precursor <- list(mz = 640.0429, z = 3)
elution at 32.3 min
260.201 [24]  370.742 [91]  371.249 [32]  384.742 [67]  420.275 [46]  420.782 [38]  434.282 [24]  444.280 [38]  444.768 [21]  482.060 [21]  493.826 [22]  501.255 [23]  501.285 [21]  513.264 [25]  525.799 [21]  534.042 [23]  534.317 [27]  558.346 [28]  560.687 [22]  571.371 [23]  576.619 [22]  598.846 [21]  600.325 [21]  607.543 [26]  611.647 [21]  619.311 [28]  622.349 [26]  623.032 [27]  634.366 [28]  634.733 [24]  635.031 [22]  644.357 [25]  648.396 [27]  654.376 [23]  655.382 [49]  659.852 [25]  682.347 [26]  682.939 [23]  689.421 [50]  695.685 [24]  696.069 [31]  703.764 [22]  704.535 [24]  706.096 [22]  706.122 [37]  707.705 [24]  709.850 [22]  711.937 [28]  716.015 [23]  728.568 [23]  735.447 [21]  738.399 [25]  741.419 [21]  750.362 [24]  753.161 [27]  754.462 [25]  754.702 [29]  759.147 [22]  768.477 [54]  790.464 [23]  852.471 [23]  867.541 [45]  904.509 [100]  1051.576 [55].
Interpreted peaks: y2 (260.201), y6 (689.421), y7 (790.464), y8 (904.509), y9 (1051.576), b6 (655.382), b7 (768.477), b7++ (384.742), b8 (867.541), b8++ (434.282), parent-NH3+++ (634.366)
Hits:
- RIKAEGIVFNTQSTIKL | 0.90
Mods: none
Monoisotopic mass: 1917.1047 Da
Precursor mass error: +1.1 ppm
Intensity explained: 27%
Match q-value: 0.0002
From protein: Alpha-aminoadipic semialdehyde synthase, mitochondrial (Aass, Q99K67)
Position in protein: 910-926
Taxon: Mus musculus
Order taken from the database: R1-G6, Q12-I15, K16-L17

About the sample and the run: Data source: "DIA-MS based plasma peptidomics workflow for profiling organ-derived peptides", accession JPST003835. The origin of the sample is Mus musculus. Conditions of this sample: material: liver; extract: endogenous peptide extract. A protease was not used on the sample before the peptides were measured. Note that the instrument was timsTOF HT.